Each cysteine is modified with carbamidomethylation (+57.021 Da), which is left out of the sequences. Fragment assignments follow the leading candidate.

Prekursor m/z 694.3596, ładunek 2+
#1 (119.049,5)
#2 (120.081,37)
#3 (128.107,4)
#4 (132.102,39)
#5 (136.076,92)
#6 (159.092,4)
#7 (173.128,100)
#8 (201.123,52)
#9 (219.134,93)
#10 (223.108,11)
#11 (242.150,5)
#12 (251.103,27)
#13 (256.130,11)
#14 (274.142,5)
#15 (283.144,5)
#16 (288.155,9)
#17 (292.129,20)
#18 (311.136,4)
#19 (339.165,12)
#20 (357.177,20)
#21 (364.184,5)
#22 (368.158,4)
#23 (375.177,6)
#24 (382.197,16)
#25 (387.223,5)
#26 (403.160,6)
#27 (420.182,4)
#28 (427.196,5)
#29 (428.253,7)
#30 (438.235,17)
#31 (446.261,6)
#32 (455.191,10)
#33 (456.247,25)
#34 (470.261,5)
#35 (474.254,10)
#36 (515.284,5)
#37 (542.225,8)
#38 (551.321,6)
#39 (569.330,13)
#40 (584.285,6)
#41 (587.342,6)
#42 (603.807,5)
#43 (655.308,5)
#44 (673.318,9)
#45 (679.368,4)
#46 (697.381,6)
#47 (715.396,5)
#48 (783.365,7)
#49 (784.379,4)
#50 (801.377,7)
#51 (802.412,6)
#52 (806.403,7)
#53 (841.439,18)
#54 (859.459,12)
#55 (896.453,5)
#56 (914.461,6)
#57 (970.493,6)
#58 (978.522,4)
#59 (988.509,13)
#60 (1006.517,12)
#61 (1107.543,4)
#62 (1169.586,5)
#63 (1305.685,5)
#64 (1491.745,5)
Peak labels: imm. F = 120.081, y1 = 132.102, imm. Y = 136.076, a2 = 173.128, b2 = 201.123, y2 = 219.134, internal-YS-CO = 223.108, internal-LQ = 242.150, internal-YS = 251.103, internal-VSS-H2O = 256.130, internal-VSS = 274.142, b3 = 288.155, internal-SGF = 292.129, b4-H2O = 357.177, y3-H2O = 364.184, internal-GFY = 368.158, y3 = 382.197, internal-SSVL = 387.223, internal-SVLQ = 428.253, a5 = 446.261, internal-SGFY = 455.191, b5-H2O = 456.247, b5 = 474.254, b6-H2O = 569.330, b6 = 587.342, y6-H2O = 655.308, y6 = 673.318, b7-H2O = 697.381, b7 = 715.396, y7-H2O = 783.365, y7 = 801.377, b9-H2O = 841.439, b9 = 859.459, y8-H2O = 896.453, y8 = 914.461, a10 = 978.522, b10-H2O = 988.509, b10 = 1006.517, b11 = 1169.586
Likeliest peptide: TVSSVLQSGFYSL (99%)
Modifications: none
Chemical formula: C63H98N14O21
Theoretical neutral mass: 1386.7031 Da
Share of listed intensity explained: 83%
Bonds covered: 9 of 12
Order taken from the database: T1-V2, S4-V5, S8-G9

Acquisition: Sample organism: Homo sapiens. The study asks how the ubiquitin ligase adaptor SPOP modifies ZMYND8 in clear cell renal cell carcinoma and drives mTOR inhibitor resistance. For this dataset, tagged ZMYND8 was co-expressed with ubiquitin and SPOP in 293T cells and immunopurified (anti-HA or anti-Flag) to map ubiquitination sites. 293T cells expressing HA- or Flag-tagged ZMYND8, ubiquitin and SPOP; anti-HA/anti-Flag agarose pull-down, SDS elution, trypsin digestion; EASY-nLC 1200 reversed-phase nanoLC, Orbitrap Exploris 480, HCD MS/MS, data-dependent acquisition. Sample conditions: strain: HEK293T; material: cell lysate immunoprecipitate; genotype: overexpression of tagged ZMYND8, ubiquitin and SPOP. For digestion, trypsin was used. The peak lists were processed by MaxQuant, which moves fragments of known charge to their 1+ m/z.